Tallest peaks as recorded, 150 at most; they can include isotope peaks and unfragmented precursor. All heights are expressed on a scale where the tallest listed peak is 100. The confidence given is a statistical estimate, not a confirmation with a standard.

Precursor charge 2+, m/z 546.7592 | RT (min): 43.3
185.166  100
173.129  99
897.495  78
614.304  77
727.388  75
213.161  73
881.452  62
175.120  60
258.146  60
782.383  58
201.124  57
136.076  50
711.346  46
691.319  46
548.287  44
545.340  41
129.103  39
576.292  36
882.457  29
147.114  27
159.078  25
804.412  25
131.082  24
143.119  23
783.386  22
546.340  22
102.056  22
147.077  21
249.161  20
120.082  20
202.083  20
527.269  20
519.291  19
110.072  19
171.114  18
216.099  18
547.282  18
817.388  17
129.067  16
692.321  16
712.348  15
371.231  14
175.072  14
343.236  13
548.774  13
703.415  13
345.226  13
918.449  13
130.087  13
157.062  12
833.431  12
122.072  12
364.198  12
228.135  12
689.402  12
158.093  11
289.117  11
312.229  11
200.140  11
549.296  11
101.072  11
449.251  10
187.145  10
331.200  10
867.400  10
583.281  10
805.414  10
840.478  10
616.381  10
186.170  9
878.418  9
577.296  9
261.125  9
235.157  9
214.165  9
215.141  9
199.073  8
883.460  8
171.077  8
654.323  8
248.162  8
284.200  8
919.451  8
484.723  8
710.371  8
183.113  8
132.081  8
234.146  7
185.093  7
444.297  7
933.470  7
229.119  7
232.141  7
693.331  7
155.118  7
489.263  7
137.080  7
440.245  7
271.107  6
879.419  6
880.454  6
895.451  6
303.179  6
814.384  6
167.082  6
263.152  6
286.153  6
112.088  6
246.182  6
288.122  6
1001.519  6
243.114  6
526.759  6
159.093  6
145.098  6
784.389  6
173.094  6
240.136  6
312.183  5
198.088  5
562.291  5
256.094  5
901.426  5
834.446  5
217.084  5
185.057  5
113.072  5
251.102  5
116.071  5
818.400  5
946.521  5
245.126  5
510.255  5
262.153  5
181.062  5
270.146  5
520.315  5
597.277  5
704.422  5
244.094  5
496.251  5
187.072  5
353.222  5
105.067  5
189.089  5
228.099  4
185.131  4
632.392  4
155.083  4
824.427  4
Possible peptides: {"SSNLDSWQR": "fairly confident, 90%"}
PTMs: none
Theoretical neutral mass: 1091.4996 Da
Error: +3.9 ppm
Share of listed intensity explained: 14%
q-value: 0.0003
From protein: ADP-ribosylation factor GTPase-activating protein (GLO3, Q5A7M1)
Protein positions: 66-74
Taxon: Candida albicans
Order taken from the database: none
Explained peaks: 101.072 is imm. Q, 112.088 is imm. R-NH3, 147.077 is a2, 157.062 is b2-H2O, 158.093 is y1-NH3, 159.093 is imm. W, 175.072 is b2, 175.120 is y1, 271.107 is b3-H2O, 286.153 is y2-NH3, 289.117 is b3, 303.179 is y2, 489.263 is y3, 576.292 is y4, 577.296 is y4 13C, 691.319 is y5, 692.321 is y5 13C, 804.412 is y6, 805.414 is y6 13C, 901.426 is y7-NH3, 918.449 is y7, 919.451 is y7 13C
Probably mixed in: VIVAGASAYSR/2 at m/z 547.31, with 213.161 is b2, 262.153 is y2, 312.229 is b3, 496.251 is y4, 654.323 is y6, 711.346 is y7, 782.383 is y8, 881.452 is y9

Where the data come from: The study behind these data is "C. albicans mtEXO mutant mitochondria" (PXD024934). Sampled organism(s): Candida albicans. The digestion used trypsin. These are HCD spectra acquired on LTQ Orbitrap Elite.